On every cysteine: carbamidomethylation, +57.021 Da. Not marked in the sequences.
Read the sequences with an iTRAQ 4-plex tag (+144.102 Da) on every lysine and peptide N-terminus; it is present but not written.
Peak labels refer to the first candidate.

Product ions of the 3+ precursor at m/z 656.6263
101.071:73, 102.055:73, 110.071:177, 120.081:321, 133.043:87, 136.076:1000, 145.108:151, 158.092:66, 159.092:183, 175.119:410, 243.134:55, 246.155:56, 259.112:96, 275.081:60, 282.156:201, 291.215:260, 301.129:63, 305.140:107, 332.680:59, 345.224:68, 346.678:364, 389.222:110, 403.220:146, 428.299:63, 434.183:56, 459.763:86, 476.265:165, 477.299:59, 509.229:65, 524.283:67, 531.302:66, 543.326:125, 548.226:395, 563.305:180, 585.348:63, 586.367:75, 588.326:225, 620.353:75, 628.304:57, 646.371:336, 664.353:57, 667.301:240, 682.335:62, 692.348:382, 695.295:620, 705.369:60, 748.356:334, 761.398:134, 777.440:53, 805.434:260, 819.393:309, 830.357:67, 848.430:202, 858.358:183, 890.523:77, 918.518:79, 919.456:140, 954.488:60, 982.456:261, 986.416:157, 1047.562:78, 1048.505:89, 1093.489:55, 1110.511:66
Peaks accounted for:
175.119	y1 +R
531.302	y4 +GWL
588.326	y5 +G
748.356	y6 +C
819.393	y7 +A
982.456	y8 +Y
1110.511	y9 +Q
305.140	b1 +C
434.183	b2 +E
548.226	b3 +N
695.295	b4 +F
858.358	b5 +Y
986.416	b6 +Q
158.092	y1-NH3
1093.489	y9-NH3
667.301	a4
830.357	a5
275.081	internal CGG
301.129	internal GGW
101.071	Q immonium
102.055	E immonium
120.081	F immonium
133.043	C(cam) immonium
136.076	Y immonium
159.092	W immonium
145.108	cleaved tag
ID: CENFYQYACGGWLR - near certain, 99%
Modified residues: only the fixed ones
Molecular formula: C85[13C]3H122N23[15N]O24S2
Precursor error: -0.3 ppm
Matched intensity: 54%
Backbone bonds with an ion: 11 of 13
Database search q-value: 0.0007
Protein match: Membrane metallo-endopeptidase-like 1 (Mmel1, Q9JLI3)
Location: 98-111
Peptide ends: one end was not made by the enzyme
Residues the ladder does not order: G11-L13

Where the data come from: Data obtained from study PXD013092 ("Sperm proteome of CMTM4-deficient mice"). This one is from Mus musculus. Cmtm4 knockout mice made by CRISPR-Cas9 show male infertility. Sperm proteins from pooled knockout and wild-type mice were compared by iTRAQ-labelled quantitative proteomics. The sample: material: sperm; itraq mix: Cmtm4 knockout and wild type. Digestion enzyme: trypsin. Data acquired on Q Exactive.